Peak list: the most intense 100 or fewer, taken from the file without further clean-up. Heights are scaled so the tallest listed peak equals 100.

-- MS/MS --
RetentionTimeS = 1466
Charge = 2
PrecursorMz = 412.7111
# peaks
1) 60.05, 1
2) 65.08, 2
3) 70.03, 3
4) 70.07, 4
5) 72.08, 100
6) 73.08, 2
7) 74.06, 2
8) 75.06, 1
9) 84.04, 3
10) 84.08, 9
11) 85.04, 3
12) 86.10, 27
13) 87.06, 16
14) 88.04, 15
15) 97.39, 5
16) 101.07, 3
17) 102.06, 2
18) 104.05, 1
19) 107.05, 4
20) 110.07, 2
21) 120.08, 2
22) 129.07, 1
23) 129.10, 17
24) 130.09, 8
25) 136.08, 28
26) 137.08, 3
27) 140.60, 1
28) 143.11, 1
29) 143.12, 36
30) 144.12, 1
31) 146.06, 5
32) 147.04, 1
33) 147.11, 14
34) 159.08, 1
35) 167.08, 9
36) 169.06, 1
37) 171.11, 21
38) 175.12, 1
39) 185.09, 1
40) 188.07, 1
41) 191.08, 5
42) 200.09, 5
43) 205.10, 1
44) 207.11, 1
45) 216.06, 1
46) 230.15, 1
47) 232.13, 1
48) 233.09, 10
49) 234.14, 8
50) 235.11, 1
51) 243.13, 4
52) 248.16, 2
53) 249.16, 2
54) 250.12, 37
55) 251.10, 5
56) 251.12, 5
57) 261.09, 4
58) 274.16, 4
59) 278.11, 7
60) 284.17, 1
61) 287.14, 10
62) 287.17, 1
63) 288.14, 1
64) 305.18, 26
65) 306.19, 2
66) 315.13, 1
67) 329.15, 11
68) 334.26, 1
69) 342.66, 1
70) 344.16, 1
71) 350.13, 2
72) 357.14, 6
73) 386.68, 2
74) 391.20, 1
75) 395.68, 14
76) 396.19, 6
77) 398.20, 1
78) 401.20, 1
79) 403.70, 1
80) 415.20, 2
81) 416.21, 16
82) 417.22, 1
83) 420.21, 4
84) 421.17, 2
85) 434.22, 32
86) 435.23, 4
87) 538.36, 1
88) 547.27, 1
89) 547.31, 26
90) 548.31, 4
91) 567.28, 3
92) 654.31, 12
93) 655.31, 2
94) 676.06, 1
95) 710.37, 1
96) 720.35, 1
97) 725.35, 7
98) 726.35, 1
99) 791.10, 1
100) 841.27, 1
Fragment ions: 72.08 (V immonium); 143.12 (a2); 305.18 (y3); 171.11 (b2); 129.10 (y1-H2O); 88.04 (D immonium); 147.11 (y1); 654.31 (y6); 84.08 (K-NH3 immonium); 130.09 (y1-NH3); 234.14 (y2); 725.35 (y7); 420.21 (y4); 567.28 (y5); 306.19 (y3 iso1); 73.08 (V immonium iso1); 655.31 (y6 iso1); 350.13 (internal SFD); 120.08 (F immonium); 421.17 (internal ASFD); 287.17 (y3-H2O); 403.70 (precursor-H2O^2+); 144.12 (a2 iso1); 726.35 (y7 iso1); 60.05 (S immonium); 230.15 (a3)
Proposed peptides: {"VASFDASK": "99%"}
Modifications: none
Chemical formula: C36H57N9O13
Precursor mass error: +0.1 ppm
Share of listed intensity explained: 44%
Measured neutral mass: 823.408 Da
Termini: one end was not made by the enzyme

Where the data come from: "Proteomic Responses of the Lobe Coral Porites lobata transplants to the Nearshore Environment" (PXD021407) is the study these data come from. The sample derives from Porites lobata. Sample conditions: material: coral fragment; extract: host S9 post-mitochondrial protein fraction, tryptic digest. Enzyme: trypsin. How were the spectra acquired? On Q Exactive, using HCD.